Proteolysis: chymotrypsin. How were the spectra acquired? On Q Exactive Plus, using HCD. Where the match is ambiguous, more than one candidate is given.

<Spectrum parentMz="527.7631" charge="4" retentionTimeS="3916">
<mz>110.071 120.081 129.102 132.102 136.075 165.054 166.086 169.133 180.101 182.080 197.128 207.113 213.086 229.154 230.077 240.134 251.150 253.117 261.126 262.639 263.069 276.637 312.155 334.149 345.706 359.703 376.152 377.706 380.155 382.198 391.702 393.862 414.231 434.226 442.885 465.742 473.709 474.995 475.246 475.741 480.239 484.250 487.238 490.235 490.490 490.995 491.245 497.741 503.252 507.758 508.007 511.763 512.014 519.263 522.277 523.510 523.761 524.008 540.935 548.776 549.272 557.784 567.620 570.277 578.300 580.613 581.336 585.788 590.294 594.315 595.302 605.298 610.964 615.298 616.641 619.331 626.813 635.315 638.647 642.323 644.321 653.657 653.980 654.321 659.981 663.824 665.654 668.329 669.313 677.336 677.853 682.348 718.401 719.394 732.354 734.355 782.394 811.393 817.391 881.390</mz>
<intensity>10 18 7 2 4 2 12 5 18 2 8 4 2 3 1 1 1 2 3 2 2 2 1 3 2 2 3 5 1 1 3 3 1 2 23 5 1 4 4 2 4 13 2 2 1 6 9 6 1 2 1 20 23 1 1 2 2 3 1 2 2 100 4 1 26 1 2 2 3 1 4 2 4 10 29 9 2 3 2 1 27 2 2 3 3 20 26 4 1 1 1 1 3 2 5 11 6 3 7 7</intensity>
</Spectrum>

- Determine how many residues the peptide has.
  The peptide has 17 residues.

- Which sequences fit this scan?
  1. LM[+15.9949]DLRHPDFRESSRVSF [near certain]

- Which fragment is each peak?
  110.071 -> Imm-H; 120.081 -> Imm-F; 166.086 -> y1; 197.128 -> b2-CH4SO; 213.086 -> int(PD); 253.117 -> y2; 261.126 -> b2; 263.069 -> int(M[+15.9949]D); 312.155 -> b3-CH4SO; 376.152 -> b3; 391.702 -> b6++; 442.885 -> y11+++; 475.246 -> y8-H2O++; 475.741 -> y8-NH3++; 484.250 -> y8++; 497.741 -> b8++; 511.763 -> precursor-CH4SO++++; 512.014 -> precursor-CH4SO++++ iso1; 522.277 -> int(DLRH); 523.510 -> precursor-NH3++++; 523.761 -> precursor-NH3++++ iso1; 524.008 -> precursor-NH3++++ iso2; 548.776 -> y9-H2O++; 549.272 -> y9-NH3++; 557.784 -> y9++; 578.300 -> y14+++; 581.336 -> b5-CH4SO; 615.298 -> y10++; 616.641 -> y15+++; 663.824 -> y11++; 665.654 -> y16+++; 682.348 -> y6; 718.401 -> b6-CH4SO; 732.354 -> y12++; 782.394 -> b6; 811.393 -> y7

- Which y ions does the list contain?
  y1, y2, y6, y7, y8, y9, y10, y11, y12, y14, y15 and y16.

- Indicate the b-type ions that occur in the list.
  b2, b3, b6 and b8.

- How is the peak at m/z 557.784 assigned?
  The signal at m/z 557.784 is annotated y9++: the last 9 residues (FRESSRVSF), charge 2+.